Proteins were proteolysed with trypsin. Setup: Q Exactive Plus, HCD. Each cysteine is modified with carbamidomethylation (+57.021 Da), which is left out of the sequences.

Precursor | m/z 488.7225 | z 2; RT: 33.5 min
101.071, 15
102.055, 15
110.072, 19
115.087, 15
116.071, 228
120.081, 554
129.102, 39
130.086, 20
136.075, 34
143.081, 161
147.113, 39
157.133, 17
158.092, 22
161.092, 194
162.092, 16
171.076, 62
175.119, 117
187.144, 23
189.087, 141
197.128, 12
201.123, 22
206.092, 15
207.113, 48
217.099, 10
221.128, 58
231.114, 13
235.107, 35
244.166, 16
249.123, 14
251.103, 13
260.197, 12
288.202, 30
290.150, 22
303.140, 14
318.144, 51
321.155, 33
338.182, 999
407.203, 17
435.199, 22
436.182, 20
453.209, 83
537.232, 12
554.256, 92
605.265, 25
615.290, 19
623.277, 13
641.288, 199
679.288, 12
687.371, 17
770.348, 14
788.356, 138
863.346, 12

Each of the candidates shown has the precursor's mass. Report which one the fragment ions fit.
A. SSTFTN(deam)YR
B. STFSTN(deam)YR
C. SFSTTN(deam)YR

Answer B: STFSTN(deam)YR. The b and y ions that match come to 4 for A, 7 for B and 5 for C.

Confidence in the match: 99%
Labelled peaks: 175.119: y1, 338.182: y2, 453.209: y3, 554.256: y4, 641.288: y5, 788.356: y6, 189.087: b2, 158.092: y1-NH3, 435.199: y3-H2O, 436.182: y3-NH3, 537.232: y4-NH3, 623.277: y5-H2O, 770.348: y6-H2O, 171.076: b2-H2O, 318.144: b3-H2O, 161.092: a2, 207.113: int. FS-CO, 217.099: int. FS-H2O, 221.128: int. TF-CO, 231.114: int. TF-H2O, 235.107: int. FS, 249.123: int. TF, 120.081: imm F, 136.075: imm Y